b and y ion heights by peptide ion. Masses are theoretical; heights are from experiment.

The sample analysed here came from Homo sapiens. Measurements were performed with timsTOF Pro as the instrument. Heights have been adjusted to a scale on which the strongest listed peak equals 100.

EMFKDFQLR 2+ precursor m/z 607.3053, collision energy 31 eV
(261.090 54.0) b2
(416.262 44.8) y3
(536.254 57.5) b4
(563.330 100.0) y4
(651.281 70.1) b5
(678.357 88.5) y5
(806.452 79.3) y6
(926.408 54.0) b7
(953.520 86.2) y7

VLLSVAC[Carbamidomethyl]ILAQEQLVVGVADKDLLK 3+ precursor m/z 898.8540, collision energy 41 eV
(260.197 54.1) y2
(326.244 39.4) b3
(373.281 27.9) y3
(413.276 72.9) b4
(479.782 19.7) y9++
(512.344 30.3) b5
(529.316 35.3) y10++
(616.403 41.8) y5
(635.392 49.2) y12++
(731.430 14.8) y6
(743.412 20.5) b7
(802.467 36.1) y7
(827.972 50.0) y15++
(856.496 17.2) b8
(863.491 84.4) y16++
(920.033 24.6) y17++
(958.557 37.7) y9
(969.580 25.4) b9
(976.575 33.6) y18++
(1056.590 82.0) y19++
(1057.625 42.6) y10
(1092.109 100.0) y20++
(1141.643 52.4) y21++
(1156.694 35.3) y11
(1185.159 59.8) y22++
(1241.701 30.3) y23++
(1269.778 26.2) y12
(1298.243 27.1) y24++
(1397.836 7.4) y13
(1526.879 16.4) y14
(1637.929 9.0) b15

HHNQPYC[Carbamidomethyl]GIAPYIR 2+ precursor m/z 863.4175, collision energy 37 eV
(275.125 95.3) b2
(389.168 60.9) b3
(517.227 100.0) b4
(614.279 37.5) b5
(619.356 84.4) y5
(777.343 37.5) b6
(789.462 34.4) y7
(937.373 31.2) b7
(949.492 14.1) y8
(1178.516 53.1) b10
(1209.609 35.9) y10
(1337.667 39.1) y11
(1451.710 35.9) y12
(1551.716 29.7) b13